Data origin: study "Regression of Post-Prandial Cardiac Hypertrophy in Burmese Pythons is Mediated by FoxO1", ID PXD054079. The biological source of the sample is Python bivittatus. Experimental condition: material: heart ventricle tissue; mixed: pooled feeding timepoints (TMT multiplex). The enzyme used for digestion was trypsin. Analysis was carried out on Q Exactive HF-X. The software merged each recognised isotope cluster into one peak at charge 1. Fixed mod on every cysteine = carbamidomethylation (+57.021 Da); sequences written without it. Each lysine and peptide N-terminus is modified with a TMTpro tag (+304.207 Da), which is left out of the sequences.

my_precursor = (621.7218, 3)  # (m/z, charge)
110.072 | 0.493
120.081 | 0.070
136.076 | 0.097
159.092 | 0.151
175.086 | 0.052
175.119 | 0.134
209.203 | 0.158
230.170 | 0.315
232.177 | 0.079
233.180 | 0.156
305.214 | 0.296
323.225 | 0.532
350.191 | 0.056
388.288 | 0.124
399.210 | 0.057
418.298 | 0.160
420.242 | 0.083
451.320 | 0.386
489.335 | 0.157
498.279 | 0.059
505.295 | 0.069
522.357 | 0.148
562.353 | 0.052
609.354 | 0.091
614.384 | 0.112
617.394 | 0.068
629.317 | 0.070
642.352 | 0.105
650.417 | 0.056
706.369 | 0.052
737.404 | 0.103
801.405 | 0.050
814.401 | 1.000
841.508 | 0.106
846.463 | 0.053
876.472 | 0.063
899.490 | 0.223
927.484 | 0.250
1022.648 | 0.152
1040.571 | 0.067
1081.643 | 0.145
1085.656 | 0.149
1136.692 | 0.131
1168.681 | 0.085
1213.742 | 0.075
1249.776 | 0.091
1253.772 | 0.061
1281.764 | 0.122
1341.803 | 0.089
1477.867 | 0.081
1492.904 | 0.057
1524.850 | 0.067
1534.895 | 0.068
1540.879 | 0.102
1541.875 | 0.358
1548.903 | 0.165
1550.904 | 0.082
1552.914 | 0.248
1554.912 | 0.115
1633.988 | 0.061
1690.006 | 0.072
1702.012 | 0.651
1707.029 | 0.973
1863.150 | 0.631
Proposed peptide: DKFTLQAK
Match probability: 0.75
Could also be: none
Observed mass: 1862.144 Da
Assignments: [(1863.150, "parent"), (451.320, "y1"), (305.214, "tag ion"), (522.357, "y2"), (1341.803, "b6"), (420.242, "b1"), (1213.742, "b5"), (120.081, "immonium F"), (650.417, "y3")]